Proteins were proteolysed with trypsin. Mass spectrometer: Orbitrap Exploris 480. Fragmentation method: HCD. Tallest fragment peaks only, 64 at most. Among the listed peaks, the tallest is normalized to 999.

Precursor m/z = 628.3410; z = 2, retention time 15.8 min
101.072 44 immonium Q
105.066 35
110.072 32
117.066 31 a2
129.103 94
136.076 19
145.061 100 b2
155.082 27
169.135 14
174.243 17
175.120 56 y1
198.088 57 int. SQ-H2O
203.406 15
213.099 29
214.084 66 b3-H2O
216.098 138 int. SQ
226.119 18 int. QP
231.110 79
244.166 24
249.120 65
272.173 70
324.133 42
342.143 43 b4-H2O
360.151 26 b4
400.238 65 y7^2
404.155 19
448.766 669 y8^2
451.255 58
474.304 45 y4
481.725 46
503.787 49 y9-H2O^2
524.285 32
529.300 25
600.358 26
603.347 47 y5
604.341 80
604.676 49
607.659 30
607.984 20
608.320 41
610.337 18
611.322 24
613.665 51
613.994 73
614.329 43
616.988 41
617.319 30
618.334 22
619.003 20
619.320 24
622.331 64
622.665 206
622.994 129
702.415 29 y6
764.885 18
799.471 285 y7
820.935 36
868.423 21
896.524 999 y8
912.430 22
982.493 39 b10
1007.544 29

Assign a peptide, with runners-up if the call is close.
GSSQPPVETVVR
How sure: 99%

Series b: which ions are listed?
b2, b4 and b10.

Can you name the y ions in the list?
y1, y4, y5, y6, y7 and y8.

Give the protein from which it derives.
Acetyl-CoA carboxylase biotin carboxyl carrier protein (accB, A0A6N7IPW7, Desulfofundulus thermobenzoicus), residues 237 to 248; the same sequence is also encoded elsewhere (other genes: 1).